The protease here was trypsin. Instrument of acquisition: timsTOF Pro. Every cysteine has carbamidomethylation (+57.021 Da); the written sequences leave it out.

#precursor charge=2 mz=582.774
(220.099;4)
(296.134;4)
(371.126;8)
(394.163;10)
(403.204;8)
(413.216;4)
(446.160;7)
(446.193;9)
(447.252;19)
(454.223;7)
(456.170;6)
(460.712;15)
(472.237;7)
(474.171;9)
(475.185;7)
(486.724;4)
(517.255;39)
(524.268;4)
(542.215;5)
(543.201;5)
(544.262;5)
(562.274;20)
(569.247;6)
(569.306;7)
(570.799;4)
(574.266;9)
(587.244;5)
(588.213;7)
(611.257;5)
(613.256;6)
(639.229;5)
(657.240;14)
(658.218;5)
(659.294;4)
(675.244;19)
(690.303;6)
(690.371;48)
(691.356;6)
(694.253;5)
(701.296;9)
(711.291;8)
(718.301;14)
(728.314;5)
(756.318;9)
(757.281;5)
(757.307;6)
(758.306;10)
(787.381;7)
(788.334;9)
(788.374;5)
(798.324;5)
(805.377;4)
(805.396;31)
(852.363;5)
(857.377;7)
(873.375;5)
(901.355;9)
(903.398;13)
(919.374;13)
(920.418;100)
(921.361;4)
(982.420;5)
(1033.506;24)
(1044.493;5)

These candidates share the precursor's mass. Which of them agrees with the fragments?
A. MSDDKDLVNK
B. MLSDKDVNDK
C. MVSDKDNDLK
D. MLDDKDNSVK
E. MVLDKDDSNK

MLDDKDNSVK, listed as D. Matched b and y ions stand at 2 for A, 5 for B, 2 for C, 12 for D and 2 for E.

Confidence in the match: 99%
Annotation: 447.252 (y(4)); 562.274 (y(5)); 690.371 (y(6)); 805.396 (y(7)); 403.204 (y(7)^2); 920.418 (y(8)); 460.712 (y(8)^2); 1033.506 (y(9)); 517.255 (y(9)^2); 475.185 (b(4)); 718.301 (b(6)); 919.374 (b(8)); 544.262 (y(5)-H2O); 787.381 (y(7)-H2O); 788.374 (y(7)-NH3); 903.398 (y(8)-NH3); 901.355 (b(8)-H2O); 690.303 (a(6)); 574.266 (precursor-NH3^2); 472.237 (internal-LDDK)